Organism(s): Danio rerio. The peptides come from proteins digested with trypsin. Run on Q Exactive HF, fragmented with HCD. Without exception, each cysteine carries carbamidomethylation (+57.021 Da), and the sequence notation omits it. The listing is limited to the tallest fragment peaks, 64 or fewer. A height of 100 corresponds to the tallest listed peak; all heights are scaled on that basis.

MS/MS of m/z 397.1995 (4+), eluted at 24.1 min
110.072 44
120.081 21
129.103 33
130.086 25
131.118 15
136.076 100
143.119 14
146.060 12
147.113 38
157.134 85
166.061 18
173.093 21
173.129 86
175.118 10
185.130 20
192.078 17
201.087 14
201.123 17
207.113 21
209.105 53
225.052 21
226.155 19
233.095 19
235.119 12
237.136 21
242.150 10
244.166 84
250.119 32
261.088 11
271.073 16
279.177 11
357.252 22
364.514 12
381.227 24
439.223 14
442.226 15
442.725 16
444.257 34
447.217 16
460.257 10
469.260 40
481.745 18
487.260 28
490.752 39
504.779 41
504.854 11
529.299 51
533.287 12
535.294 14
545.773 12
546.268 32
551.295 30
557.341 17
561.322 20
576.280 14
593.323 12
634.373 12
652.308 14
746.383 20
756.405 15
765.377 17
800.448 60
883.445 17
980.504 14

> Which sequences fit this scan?
  NYSIQPHGLHYEK [0.99]

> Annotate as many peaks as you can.
- 147.113: y1
- 439.223: y3
- 576.280: y4
- 746.383: y6
- 883.445: y7
- 442.226: y7++
- 980.504: y8
- 490.752: y8++
- 129.103: y1-H2O
- 130.086: y1-NH3
- 481.745: y8-H2O++
- 545.773: y9-H2O++
- 546.268: y9-NH3++
- 261.088: b2-NH3
- 250.119: a2
- 110.072: imm H
- 136.076: imm Y
- 442.725: y7++ iso1

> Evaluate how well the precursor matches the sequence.
The theoretical m/z is 397.1994, which gives an error of +0.3 ppm.